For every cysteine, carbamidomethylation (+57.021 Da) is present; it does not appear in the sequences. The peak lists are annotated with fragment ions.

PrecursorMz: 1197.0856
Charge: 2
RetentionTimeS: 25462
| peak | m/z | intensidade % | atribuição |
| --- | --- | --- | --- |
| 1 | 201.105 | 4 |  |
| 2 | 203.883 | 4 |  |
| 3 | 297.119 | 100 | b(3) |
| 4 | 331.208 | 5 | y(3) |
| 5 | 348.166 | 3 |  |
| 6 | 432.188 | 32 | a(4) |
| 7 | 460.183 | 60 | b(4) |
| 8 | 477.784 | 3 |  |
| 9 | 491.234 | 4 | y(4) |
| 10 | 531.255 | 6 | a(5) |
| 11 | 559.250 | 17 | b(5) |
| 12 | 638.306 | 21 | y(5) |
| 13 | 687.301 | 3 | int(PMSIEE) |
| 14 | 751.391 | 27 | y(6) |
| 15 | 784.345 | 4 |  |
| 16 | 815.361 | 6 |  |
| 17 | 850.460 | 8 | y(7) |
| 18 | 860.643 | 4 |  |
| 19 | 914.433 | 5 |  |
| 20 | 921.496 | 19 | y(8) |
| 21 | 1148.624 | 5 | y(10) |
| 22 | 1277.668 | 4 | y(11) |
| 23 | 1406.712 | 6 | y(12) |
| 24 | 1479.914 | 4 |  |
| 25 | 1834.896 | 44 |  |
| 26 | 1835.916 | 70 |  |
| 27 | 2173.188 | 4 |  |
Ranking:
  (pyro)-QGQYVPMSIEEQVAVIFCGVR [confident, 99%]
Molecular formula: C106H165N27O32S2; Calculated monoisotopic mass: 2392.1555 Da; Mass error: +0.5 ppm; Explained intensity: 67%; Bond coverage: 12 of 20; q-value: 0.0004; Protein match: ATP synthase subunit alpha (TRIADDRAFT_63713, B3RR48); Residues: 374-394; Order not fixed by the main ion series: Q1-Q3, P6-I9, Q12-V13, G19-R21

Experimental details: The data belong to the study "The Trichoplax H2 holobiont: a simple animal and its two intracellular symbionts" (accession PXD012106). The sample was obtained from Trichoplax sp. H2. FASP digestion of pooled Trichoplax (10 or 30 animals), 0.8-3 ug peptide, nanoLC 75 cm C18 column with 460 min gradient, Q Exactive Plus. The sample: material: whole animals. The protease used was trypsin. Method used for fragmentation: HCD.